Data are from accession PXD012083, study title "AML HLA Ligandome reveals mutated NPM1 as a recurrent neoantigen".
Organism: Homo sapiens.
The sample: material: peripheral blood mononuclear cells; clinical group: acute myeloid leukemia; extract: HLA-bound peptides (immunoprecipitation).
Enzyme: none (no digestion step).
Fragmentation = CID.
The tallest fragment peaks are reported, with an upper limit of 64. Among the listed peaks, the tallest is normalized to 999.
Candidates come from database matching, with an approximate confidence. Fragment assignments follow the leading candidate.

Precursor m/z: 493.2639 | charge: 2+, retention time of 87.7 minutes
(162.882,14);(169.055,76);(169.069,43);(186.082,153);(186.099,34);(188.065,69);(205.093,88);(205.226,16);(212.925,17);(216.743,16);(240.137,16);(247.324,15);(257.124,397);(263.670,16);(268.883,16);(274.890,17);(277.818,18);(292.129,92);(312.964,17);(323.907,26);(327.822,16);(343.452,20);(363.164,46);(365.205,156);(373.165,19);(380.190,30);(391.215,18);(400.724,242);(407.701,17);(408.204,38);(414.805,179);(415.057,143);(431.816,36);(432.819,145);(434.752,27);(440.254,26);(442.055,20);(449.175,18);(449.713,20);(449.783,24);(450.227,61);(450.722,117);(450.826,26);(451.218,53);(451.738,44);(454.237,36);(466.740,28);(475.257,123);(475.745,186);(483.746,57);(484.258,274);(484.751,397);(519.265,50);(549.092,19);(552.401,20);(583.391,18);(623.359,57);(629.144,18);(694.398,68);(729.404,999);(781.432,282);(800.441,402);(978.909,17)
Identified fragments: 292.13 y2; 363.16 y3; 519.27 y4; 729.40 y6; 365.21 y6 2+; 800.44 y7; 400.72 y7 2+; 257.12 b3; 623.36 b6; 694.40 b7; 781.43 b8; 391.22 b8 2+; 484.26 prec-H2O 2+; 484.75 prec-NH3 2+
Top candidate: GQAPLRASW, probability 99%
Theoretical neutral mass: 984.5141 Da; Precursor mass error: -0.9 ppm; Matched intensity: 61%; From protein: ADP-ribosylation factor-like protein 11 (ARL11, Q969Q4); Taxon: Homo sapiens; Precursor neutral mass: 984.513 Da